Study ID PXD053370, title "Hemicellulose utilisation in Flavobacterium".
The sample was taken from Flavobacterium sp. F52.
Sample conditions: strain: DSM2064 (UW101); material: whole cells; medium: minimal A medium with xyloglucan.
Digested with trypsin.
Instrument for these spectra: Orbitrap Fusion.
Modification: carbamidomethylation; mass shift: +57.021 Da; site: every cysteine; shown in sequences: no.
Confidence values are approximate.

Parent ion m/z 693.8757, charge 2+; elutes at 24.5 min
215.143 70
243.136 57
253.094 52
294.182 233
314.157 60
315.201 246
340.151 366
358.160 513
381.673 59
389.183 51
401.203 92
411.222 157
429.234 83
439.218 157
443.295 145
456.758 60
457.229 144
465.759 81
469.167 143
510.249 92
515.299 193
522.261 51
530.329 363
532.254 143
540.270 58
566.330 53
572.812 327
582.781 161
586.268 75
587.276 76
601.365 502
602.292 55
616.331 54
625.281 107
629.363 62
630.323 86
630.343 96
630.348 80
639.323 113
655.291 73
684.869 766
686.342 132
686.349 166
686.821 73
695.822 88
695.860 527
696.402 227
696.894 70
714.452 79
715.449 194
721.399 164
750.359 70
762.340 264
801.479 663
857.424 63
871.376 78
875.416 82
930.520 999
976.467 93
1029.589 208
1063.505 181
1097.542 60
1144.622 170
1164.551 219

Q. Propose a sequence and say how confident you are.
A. ELDVESLASKPAK
Confidence: 0.99

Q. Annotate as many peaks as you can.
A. 215.143 a2 | 243.136 b2 | 315.201 y3 | 340.151 b3-H2O | 358.160 b3 | 401.203 int(ESLA) | 429.234 a4 | 439.218 b4-H2O | 443.295 y4 | 456.758 y9-H2O++ | 457.229 b4 | 465.759 y9++ | 515.299 y10++ | 530.329 y5 | 572.812 y11++ | 586.268 b5 | 601.365 y6 | 629.363 y12++ | 655.291 b6-H2O | 684.869 prec-H2O++ | 714.452 y7 | 801.479 y8 | 857.424 b8 | 930.520 y9 | 1029.589 y10 | 1144.622 y11

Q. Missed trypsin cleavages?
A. There are none.